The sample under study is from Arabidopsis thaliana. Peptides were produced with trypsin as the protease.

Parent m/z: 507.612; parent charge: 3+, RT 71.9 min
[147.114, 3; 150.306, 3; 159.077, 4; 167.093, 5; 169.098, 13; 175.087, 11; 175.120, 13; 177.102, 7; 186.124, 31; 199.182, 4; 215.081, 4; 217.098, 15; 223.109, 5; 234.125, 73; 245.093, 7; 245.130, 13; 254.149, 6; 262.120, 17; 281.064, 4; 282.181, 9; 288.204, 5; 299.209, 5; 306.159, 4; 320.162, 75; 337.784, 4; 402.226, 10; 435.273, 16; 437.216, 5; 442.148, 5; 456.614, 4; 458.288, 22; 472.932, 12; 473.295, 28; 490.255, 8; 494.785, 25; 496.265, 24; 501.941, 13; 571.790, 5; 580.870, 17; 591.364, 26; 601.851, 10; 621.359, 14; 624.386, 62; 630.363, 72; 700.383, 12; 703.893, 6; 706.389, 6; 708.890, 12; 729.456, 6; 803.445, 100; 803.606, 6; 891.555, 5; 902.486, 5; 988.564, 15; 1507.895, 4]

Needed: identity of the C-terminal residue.
R, that is, arginine.

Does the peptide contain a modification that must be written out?
Yes, list carbamidomethylation on K6.

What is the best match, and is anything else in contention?
NFGTIK[Carbamidomethyl]PDGVFLR
Certainty: probable, 90%

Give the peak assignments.
GT internal at 159.077; y1 at 175.120; a2 at 234.125; b2-NH3 at 245.093; b2 at 262.120; y2 at 288.204; IK[Carbamidomethyl] internal at 299.209; y7++ at 402.226; y3 at 435.273; y8++ at 494.785; prec-NH3+++ at 501.941; y5 at 591.364; y10++ at 601.851; y11-H2O++ at 621.359; y11++ at 630.363; b6-H2O at 700.383; y12++ at 703.893; y6 at 706.389; y7 at 803.445; y8 at 988.564